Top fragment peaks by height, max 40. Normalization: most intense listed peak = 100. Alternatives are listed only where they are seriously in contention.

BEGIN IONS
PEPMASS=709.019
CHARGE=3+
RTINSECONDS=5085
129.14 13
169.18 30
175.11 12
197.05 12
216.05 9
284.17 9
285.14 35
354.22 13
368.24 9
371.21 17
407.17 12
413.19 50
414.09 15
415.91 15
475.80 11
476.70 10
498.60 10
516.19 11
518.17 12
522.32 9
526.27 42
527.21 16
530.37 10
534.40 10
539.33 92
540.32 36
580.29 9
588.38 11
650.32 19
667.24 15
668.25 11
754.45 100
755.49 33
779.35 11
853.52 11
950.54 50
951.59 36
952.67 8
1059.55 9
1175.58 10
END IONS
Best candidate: FHQIPSS(+79.97)PSNPVSQPAPVR
Assignment confidence: 0.60
Alternative assignments: FHQIPS(+79.97)SPSNPVSQPAPVR (0.30); FHQIPSSPS(+79.97)NPVSQPAPVR (0.10)
The fragments leave the site open.
Source protein: Suppressor of mar1-1 protein (SUM1, P46676)
Taxon: Saccharomyces cerevisiae
Observed mass: 2124.035 Da
Peaks accounted for (first sequence):
175.11,y1
371.21,y3
539.33,y5
667.24,y6
754.45,y7
853.52,y8
950.54,y9
475.80,y9^2
285.14,b2
413.19,b3
526.27,b4
1175.58,b10
588.38,b10^2
354.22,y3-NH3
650.32,y6-NH3
779.35,b7-H3PO4
522.32,y5-NH3 or b9-H2O^2
414.09,b3 iso1
527.21,b4 iso1
540.32,y5 iso1
755.49,y7 iso1
951.59,y9 iso1

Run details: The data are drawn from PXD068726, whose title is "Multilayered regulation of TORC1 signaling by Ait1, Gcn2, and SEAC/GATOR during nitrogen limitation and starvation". The biological material was derived from Saccharomyces cerevisiae. The enzyme used for digestion was trypsin. The peptides were measured on Orbitrap Fusion Lumos. Fragment tolerance: 0.5 m/z.